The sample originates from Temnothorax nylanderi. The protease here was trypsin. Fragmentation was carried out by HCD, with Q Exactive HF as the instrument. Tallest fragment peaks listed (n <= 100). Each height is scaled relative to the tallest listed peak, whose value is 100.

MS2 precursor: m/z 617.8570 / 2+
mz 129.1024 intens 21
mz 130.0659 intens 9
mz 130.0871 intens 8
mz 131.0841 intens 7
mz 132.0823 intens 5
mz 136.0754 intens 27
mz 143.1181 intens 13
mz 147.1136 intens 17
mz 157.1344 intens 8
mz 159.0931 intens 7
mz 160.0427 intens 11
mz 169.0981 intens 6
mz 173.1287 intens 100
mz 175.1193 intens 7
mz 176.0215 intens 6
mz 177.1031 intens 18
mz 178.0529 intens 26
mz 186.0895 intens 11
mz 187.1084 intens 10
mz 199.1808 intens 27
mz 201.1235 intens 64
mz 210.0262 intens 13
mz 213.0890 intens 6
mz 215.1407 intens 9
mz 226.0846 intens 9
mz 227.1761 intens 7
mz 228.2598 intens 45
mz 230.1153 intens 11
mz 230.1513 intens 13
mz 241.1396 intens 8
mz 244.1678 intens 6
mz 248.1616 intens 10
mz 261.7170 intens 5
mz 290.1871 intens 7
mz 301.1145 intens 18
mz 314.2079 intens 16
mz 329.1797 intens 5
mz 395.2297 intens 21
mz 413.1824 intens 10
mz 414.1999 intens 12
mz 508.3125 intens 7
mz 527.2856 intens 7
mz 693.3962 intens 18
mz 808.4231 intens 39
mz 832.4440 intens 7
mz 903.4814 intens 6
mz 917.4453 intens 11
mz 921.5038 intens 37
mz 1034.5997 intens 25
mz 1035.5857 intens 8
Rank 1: SIILDGQIFTK (confidence 99%)
Mods: none
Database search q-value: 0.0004
Neutral mass: 1233.699 Da
What each peak is: y1-H2O 129.1024, y1-NH3 130.0871, y1 147.1136, a2 173.1287, internal GQ 186.0895, internal II-CO 199.1808, b2 201.1235, internal II 227.1761, y2-H2O 230.1513, y2 248.1616, internal DGQ 301.1145, b3 314.2079, y3 395.2297, internal LDGQ 414.1999, y4 508.3125, y6 693.3962, y7 808.4231, y8 921.5038, y9 1034.5997